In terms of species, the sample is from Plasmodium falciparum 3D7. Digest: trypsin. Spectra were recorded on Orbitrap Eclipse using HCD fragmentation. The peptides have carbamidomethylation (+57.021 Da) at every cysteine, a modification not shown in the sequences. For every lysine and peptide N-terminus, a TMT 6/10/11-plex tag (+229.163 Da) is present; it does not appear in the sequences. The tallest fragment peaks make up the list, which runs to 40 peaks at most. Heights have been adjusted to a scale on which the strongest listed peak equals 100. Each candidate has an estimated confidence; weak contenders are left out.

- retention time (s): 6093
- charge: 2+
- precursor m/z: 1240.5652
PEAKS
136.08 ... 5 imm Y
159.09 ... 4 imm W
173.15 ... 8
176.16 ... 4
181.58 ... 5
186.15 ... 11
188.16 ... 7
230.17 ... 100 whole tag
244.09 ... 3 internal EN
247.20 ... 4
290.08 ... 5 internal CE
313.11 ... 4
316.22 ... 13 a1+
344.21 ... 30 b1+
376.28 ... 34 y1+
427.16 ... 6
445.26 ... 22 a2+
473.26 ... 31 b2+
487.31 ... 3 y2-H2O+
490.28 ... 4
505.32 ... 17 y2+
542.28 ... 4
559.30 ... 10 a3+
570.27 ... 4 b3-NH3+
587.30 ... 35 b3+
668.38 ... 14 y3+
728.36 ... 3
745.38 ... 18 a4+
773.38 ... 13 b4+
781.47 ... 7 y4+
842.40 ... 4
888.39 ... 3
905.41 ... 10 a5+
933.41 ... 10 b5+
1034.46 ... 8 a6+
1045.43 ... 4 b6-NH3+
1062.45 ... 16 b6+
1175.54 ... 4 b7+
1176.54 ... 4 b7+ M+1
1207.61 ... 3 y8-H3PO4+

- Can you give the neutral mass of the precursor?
  Evaluating 2 × (m/z − 1.00728) gives 2479.116 Da.

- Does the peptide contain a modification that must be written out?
  Yes, list phosphorylation on S9.

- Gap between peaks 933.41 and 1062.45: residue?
  With a residue mass of 129.04, glutamate (E) matches the gap of 129.04.

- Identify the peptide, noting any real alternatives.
  - NENWCEINS[+79.9663]NELYEK [secure]

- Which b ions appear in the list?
  b1, b2, b3, b4, b5, b6 and b7.

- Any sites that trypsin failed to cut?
  No missed sites.

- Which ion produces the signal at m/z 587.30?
  The signal at m/z 587.30 corresponds to b3+, namely the first 3 residues (NEN), charge 1+.

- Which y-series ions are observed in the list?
  y1, y2, y3 and y4.